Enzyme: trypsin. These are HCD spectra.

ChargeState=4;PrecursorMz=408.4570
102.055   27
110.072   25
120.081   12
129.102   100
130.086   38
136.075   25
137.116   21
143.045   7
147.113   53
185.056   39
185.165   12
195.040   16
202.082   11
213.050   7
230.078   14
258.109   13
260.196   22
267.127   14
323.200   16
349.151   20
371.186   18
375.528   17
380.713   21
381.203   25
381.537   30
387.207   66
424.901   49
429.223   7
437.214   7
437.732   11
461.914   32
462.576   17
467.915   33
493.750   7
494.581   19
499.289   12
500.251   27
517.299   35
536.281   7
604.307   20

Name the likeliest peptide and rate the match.
DNELRENDKEQLK
ID confidence: 99%

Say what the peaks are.
147.11 = y1, 260.20 = y2, 517.30 = y4, 323.20 = y5(2+), 380.71 = y6(2+), 437.73 = y7(2+), 387.21 = y9(3+), 424.90 = y10(3+), 467.92 = y11(3+), 230.08 = b2, 129.10 = y1-H2O, 130.09 = y1-NH3, 499.29 = y4-H2O, 429.22 = y7-NH3(2+), 213.05 = b2-NH3, 202.08 = a2, 258.11 = int(EQ), 102.06 = immonium E

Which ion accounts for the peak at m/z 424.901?
mz=424.901; ion=y10(3+); description=the last 10 residues (LRENDKEQLK), charge 3+

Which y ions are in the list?
y1, y2, y4, y5, y6, y7, y9, y10 and y11.

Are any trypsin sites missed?
2, namely after R5 and K9.

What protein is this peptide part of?
Phosphatidylinositol 4,5-bisphosphate 3-kinase catalytic subunit alpha isoform (PIK3CA, P42336), residues 520 to 532.